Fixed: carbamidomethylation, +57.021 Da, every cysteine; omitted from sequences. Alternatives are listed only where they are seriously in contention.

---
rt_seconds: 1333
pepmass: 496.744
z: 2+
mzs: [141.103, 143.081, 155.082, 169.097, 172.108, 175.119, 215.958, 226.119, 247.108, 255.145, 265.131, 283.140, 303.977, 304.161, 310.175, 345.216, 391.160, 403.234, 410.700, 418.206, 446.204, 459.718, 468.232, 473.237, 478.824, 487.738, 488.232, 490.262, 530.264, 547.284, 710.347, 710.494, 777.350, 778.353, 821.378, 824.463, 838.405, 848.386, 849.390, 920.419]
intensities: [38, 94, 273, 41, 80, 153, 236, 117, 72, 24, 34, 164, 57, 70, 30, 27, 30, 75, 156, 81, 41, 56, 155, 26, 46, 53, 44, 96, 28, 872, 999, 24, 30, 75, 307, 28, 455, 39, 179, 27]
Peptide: GPQYGSVER (prob. 99%)
PTMs: none | Formula: C42H65N13O15 | Explained intensity: 78% | Bond coverage: 8 of 8 | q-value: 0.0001 | Species: Danio rerio | Precursor neutral mass: 991.473 Da
Identified fragments: y1 = 175.119; y2 = 304.161; y3 = 403.234; y4 = 490.262; y5 = 547.284; y6 = 710.347; y7 = 838.405; y8++ = 468.232; b2 = 155.082; b3 = 283.140; b4 = 446.204; y4-NH3 = 473.237; y7-NH3 = 821.378; y7-H2O++ = 410.700; y8-NH3++ = 459.718; b3-H2O = 265.131; a3 = 255.145; a4 = 418.206; p-H2O++ = 487.738; p-NH3++ = 488.232; internal PQ = 226.119

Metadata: Taxonomy: Danio rerio. Experimental condition: material: photoreceptor outer segments (retina); genotype: bbs1 knockout; time: adult, 5 months; extract: sucrose gradient enriched outer segments. Proteins were proteolysed with trypsin. Acquisition: HCD on Q Exactive HF.